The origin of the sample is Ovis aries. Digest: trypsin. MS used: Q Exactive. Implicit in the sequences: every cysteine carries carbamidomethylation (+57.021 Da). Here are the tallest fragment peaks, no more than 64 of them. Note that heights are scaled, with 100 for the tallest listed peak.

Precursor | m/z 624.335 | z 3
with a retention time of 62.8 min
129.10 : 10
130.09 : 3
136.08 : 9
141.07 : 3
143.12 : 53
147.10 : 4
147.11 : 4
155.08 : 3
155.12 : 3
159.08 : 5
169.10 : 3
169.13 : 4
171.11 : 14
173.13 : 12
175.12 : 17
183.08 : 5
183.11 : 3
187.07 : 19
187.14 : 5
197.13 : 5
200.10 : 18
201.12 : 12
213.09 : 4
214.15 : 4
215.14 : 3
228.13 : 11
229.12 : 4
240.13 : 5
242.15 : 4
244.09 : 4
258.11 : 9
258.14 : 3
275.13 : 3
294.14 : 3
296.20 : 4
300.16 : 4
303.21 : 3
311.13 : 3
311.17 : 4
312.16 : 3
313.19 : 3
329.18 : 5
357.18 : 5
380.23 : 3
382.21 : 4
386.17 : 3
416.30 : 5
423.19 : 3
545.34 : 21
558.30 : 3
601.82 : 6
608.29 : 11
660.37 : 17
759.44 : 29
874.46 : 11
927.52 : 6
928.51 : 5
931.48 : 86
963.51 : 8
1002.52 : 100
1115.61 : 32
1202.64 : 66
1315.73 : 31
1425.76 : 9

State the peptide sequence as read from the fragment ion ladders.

From precursor m/z 624.335 and charge 3+, the neutral mass comes to 1869.983 Da.

Here is the y series, read from the C-terminus and starting from water plus a proton (19.018):
y1 175.12: +156.10 = R
y2 303.21: +128.09 = K
y3 416.30: +113.09 = L/I
y4 545.34: +129.04 = E
y5 660.37: +115.03 = D
y6 759.44: +99.07 = V
y7 874.46: +115.02 = D
y8 931.48: +57.02 = G
y9 1002.52: +71.04 = A
y10 1115.61: +113.09 = L/I
y11 1202.64: +87.03 = S
y12 1315.73: +113.09 = L/I
Intact peptide (MH+) less the final y ion: 555.26 = unidentified residues

b ions read from the N-terminal end; the starting point is a proton (1.007):
b2 171.11: +170.10 = tentatively A + V, or G + L/I, order unknown
b3 228.13: +57.02 = G
b4 357.18: +129.05 = E

Given the precursor mass, the b ion at 357.18 and the y ion at 1315.73 break bonds that are 199.09 apart: tentatively A + Q, order unknown

From these steps alone: [170.10 Da]GE[199.09 Da]LSLAGDVDELKR. I and L are not distinguished.

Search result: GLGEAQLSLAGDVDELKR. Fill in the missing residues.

Gap 170.10 -> GL (170.106)
Gap 199.09 -> AQ (199.096)
Calculated mass 1869.980 Da; observed 1869.983 Da.

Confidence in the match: confident, 99%
Annotated peaks: 143.12 = a2, 159.08 = GE-CO internal, 171.11 = b2, 173.13 = LS-CO internal, 175.12 = y1, 183.11 = LS-H2O internal, 187.07 = GE internal, 200.10 = AQ internal, 201.12 = LS internal, 214.15 = QL-CO internal, 228.13 = b3, 242.15 = QL internal, 244.09 = AGD internal, 258.11 = GEA internal, 300.16 = LGE internal, 303.21 = y2, 313.19 = AQL internal, 329.18 = a4, 357.18 = b4, 380.23 = y6++, 386.17 = GEAQ internal, 416.30 = y3, 545.34 = y4, 558.30 = y10++, 601.82 = y11++, 660.37 = y5, 759.44 = y6, 874.46 = y7, 931.48 = y8, 1002.52 = y9, 1115.61 = y10, 1202.64 = y11, 1315.73 = y12, 1425.76 = y13-H2O